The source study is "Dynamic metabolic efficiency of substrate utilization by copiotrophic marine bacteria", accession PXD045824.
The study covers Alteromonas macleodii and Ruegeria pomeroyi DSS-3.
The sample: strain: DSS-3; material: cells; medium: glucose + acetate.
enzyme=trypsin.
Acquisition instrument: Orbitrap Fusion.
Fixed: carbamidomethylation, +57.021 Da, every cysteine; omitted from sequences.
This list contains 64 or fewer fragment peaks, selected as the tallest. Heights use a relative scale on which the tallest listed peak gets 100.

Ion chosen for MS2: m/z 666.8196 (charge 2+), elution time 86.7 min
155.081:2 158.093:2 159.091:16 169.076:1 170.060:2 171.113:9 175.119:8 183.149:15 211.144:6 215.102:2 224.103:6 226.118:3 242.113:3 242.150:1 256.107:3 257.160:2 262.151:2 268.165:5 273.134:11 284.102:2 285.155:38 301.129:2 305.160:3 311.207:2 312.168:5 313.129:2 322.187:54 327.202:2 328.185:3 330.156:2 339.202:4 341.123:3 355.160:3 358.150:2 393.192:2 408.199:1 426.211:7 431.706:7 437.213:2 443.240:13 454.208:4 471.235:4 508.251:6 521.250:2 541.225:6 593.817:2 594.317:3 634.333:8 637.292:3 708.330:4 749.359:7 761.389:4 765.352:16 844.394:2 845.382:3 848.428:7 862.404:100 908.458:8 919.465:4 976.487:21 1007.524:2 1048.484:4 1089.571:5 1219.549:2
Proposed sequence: LGNWPGAEADFR - 0.99
Modified residues: none
Precursor mass error: -0.9 ppm
Intensity explained: 69%
Bonds covered: 11 of 11
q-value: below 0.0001
Taxon: Ruegeria pomeroyi
Precursor neutral mass: 1331.625 Da
Order not fixed by the main ion series: none
Assignments:
m/z 175.119: y1
m/z 322.187: y2
m/z 437.213: y3
m/z 508.251: y4
m/z 637.292: y5
m/z 708.330: y6
m/z 765.352: y7
m/z 862.404: y8
m/z 431.706: y8 2+
m/z 1048.484: y9
m/z 1219.549: y11
m/z 171.113: b2
m/z 285.155: b3
m/z 471.235: b4
m/z 158.093: y1-NH3
m/z 305.160: y2-NH3
m/z 844.394: y8-H2O
m/z 845.382: y8-NH3
m/z 454.208: b4-NH3
m/z 257.160: a3
m/z 443.240: a4
m/z 155.081: int(PG)
m/z 226.118: int(PGA)
m/z 273.134: int(NW-CO)
m/z 301.129: int(NW)
m/z 355.160: int(PGAE)
m/z 358.150: int(GNW)
m/z 541.225: int(PGAEAD)
m/z 159.091: imm. W
Probable second peptide in the scan: GSPLGAVDLQMSR [z=2] - b3 242.113, y2 262.151, y3 393.192, y4 521.250, y5 634.333, y6 749.359, y7 848.428, y8 919.465, y9 976.487, y10 1089.571